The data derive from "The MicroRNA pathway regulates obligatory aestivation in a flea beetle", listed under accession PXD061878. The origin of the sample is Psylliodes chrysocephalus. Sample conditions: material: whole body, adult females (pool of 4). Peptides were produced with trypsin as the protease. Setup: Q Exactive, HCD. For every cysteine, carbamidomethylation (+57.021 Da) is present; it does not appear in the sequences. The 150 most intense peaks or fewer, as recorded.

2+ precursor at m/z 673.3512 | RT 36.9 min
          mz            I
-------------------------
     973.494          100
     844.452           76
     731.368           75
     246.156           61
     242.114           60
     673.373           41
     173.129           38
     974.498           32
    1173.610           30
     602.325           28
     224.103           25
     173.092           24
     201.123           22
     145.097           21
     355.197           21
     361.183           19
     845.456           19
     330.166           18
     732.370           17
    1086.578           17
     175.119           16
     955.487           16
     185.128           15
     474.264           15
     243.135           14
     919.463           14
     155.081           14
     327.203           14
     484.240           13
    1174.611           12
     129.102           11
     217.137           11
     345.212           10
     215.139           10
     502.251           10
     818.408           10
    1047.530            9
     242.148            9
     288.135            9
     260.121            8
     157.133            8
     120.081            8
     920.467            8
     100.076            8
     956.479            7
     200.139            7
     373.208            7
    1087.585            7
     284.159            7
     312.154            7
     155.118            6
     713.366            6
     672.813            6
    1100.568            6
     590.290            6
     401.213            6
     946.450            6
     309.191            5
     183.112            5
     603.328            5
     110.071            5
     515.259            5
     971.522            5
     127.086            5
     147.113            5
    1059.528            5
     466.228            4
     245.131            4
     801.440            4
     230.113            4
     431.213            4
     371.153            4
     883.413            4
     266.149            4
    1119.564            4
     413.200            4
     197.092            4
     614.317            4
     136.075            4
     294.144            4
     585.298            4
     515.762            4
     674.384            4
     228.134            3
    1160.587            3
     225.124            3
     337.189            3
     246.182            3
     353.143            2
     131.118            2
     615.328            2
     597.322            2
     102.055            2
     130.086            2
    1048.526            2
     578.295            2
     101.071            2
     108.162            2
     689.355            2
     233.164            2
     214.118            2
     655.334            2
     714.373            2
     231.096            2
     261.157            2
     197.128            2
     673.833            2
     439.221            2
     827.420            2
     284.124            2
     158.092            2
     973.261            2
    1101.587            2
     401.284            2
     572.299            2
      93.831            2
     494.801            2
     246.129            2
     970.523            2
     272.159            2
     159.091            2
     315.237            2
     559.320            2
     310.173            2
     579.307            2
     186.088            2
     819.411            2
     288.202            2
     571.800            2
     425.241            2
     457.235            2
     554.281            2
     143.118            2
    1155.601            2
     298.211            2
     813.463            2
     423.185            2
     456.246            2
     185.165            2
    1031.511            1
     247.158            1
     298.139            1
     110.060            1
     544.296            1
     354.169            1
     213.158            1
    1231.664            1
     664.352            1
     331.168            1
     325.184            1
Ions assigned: [(175.119, "y1"), (246.156, "y2"), (361.183, "y3"), (474.264, "y4"), (602.325, "y5"), (731.368, "y6"), (844.452, "y7"), (973.494, "y8"), (1086.578, "y9"), (1173.610, "y10"), (173.092, "b2"), (260.121, "b3"), (373.208, "b4"), (502.251, "b5"), (158.092, "y1-17"), (585.298, "y5-17"), (827.420, "y7-17"), (955.487, "y8-18"), (1155.601, "y10-18"), (155.081, "b2-18"), (242.114, "b3-18"), (355.197, "b4-18"), (484.240, "b5-18"), (597.322, "b6-18"), (145.097, "a2"), (345.212, "a4"), (664.352, "precursor-18(2+)"), (173.129, "int. SI-28"), (183.112, "int. SI-18"), (201.123, "int. SI"), (215.139, "int. IE-28"), (225.124, "int. IE-18"), (242.148, "int. QL"), (243.135, "int. IE"), (312.154, "int. SIE-18"), (330.166, "int. SIE"), (431.213, "int. TSIE"), (101.071, "imm Q"), (102.055, "imm E"), (247.158, "y2 isotope"), (331.168, "int. SIE isotope"), (603.328, "y5 isotope"), (732.370, "y6 isotope"), (845.456, "y7 isotope"), (974.498, "y8 isotope"), (1087.585, "y9 isotope"), (1174.611, "y10 isotope")]
Leading candidate: ATSIEIEQLN[Deamidated]AR (very strong, 99%)
Mods: deamidation on N10
Molecular formula: C56H96N16O22
Monoisotopic mass: 1344.6885 Da
Neutral mass: 1344.688 Da